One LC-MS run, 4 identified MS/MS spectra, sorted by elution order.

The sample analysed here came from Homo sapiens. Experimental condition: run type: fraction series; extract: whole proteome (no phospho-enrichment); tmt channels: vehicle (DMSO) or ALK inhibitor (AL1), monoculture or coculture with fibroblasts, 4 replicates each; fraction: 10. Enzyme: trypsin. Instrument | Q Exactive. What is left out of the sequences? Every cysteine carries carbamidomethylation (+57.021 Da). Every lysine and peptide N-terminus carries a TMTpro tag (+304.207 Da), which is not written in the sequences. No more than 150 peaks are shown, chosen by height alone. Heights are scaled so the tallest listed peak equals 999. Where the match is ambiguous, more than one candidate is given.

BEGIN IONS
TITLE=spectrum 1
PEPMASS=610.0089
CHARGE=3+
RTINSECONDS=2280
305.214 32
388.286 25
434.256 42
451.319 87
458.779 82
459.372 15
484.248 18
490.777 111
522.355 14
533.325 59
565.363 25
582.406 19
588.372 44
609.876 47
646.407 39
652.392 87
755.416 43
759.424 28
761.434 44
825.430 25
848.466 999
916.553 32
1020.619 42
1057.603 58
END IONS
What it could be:
- EVLSDPEM(ox)RK: probable
Assigned peaks:
848.466  b5
490.777  y5++
451.319  y1
458.779  y5-CH4SO++
533.325  b2
434.256  b1
646.407  b3
916.553  y5-CH4SO
305.214  tag ion

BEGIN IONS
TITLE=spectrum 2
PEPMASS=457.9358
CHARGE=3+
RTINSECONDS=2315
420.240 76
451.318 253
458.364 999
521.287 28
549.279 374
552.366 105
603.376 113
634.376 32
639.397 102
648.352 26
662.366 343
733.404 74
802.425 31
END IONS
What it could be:
- DELASTK: confident
Assigned peaks:
549.279  b2
662.366  b3
451.318  y1
552.366  y2
639.397  y3
420.240  b1
733.404  b4
634.376  a3
802.425  b5-H2O
521.287  a2

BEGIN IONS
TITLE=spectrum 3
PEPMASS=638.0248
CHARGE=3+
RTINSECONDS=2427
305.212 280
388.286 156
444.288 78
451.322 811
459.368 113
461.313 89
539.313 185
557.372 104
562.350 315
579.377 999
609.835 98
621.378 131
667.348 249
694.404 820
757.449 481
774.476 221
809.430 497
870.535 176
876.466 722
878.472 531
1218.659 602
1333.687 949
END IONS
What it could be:
- RIAELSEDDQK: confident
Assigned peaks:
579.377  y2
1333.687  b9
694.404  y3
451.322  y1
1218.659  b8
809.430  y4
757.449  b4-NH3
562.350  y2-NH3
305.212  tag ion
667.348  b9++
774.476  b4
870.535  b5-NH3
557.372  b2-NH3
609.835  b8++
461.313  b1
444.288  b5++

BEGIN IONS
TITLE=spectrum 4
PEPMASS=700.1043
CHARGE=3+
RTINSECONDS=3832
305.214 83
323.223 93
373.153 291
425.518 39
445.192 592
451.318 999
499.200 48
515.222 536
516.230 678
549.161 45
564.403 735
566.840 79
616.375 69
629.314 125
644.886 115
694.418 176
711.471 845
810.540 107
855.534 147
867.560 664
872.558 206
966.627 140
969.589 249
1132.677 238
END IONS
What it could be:
- VRLAQPYVGVFLK: confident
Assigned peaks:
451.318  y1
711.471  y3
564.403  y2
867.560  y5
1132.677  b7
872.558  b5
694.418  b10++
855.534  b5-NH3
966.627  y6
644.886  b9++
810.540  y4
305.214  tag ion
566.840  b7++
616.375  b8++